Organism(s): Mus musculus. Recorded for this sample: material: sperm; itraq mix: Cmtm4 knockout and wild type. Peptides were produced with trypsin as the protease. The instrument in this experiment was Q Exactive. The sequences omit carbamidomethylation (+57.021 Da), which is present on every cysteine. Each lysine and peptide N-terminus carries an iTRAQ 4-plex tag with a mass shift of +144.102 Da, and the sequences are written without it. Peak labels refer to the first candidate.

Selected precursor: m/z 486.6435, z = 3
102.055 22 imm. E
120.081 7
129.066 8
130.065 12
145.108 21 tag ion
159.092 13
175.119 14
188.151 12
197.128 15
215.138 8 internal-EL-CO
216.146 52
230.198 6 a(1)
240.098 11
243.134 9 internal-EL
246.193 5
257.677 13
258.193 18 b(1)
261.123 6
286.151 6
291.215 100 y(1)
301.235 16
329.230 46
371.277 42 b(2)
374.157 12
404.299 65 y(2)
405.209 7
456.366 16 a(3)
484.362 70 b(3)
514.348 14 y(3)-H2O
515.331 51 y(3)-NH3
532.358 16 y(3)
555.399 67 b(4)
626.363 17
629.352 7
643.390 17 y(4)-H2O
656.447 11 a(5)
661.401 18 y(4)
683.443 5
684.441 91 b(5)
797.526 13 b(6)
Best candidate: ILLAELEQLK 0.99
Chemical formula: C62[13C]6H120N14[15N]2O18 | Precursor error: -1.5 ppm | Bonds covered: 9 of 9 | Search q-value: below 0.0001 | From protein: Vimentin (Vim, P20152) | Protein's organism: Mus musculus | Order not fixed by the main ion series: none